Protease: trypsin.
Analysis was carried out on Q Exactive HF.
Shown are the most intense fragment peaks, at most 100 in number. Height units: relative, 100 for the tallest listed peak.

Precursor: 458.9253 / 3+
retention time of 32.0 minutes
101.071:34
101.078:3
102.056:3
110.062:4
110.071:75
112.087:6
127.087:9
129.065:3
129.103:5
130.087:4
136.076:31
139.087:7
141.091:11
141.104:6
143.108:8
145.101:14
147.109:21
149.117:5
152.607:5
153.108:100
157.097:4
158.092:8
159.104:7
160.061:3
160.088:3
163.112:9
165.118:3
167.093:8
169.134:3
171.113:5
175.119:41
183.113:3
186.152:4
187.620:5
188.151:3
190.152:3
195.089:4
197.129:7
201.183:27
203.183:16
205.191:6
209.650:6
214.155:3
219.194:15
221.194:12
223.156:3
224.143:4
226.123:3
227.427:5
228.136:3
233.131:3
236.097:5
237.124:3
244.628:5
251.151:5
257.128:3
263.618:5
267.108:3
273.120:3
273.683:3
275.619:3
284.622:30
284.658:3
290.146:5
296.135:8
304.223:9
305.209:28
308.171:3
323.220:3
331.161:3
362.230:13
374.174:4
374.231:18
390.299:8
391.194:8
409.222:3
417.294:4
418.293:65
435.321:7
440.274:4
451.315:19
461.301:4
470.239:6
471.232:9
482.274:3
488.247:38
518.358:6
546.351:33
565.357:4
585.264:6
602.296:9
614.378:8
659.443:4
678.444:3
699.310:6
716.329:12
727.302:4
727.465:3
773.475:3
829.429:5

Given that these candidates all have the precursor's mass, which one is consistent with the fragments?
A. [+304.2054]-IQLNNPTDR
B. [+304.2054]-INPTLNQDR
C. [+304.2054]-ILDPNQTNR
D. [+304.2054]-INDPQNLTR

[+304.2054]-IQLNNPTDR, listed as A. Matched fragment ions of the b and y series: 12 for A, 3 for B, 2 for C and 2 for D.

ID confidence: 99%
Peak annotations:
m/z 175.119: y1
m/z 290.146: y2
m/z 391.194: y3
m/z 488.247: y4
m/z 244.628: y4++
m/z 602.296: y5
m/z 716.329: y6
m/z 829.429: y7
m/z 418.293: b1
m/z 546.351: b2
m/z 659.443: b3
m/z 773.475: b4
m/z 158.092: y1-NH3
m/z 273.120: y2-NH3
m/z 374.174: y3-NH3
m/z 470.239: y4-H2O
m/z 585.264: y5-NH3
m/z 699.310: y6-NH3
m/z 390.299: a1
m/z 518.358: a2
m/z 101.071: imm. Q
m/z 112.087: imm. R-NH3